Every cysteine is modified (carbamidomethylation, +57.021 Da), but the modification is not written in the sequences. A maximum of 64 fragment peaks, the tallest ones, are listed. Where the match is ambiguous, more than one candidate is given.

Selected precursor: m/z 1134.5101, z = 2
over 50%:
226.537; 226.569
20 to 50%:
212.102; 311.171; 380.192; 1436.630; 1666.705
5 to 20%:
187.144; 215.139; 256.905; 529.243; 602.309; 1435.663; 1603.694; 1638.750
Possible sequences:
1) TLLEGEESRM[Oxidation]SGECAPNVSVS (0.60)
Neutral mass: 2267.006 Da
Ion assignments: a2 = 187.144, b2 = 215.139, internal PNV = 311.171, y6 = 602.309, b13 = 1435.663, b15 = 1666.705

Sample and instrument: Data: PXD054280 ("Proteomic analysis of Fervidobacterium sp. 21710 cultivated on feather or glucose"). Proteins extracted by bead-beating, short SDS-PAGE migration, single band excised, cysteines alkylated, trypsin digestion; peptides analysed on Orbitrap Exploris 480 in data-dependent mode; spectral counting. The proteins had been digested by trypsin. Spectrometer: Orbitrap Exploris 480.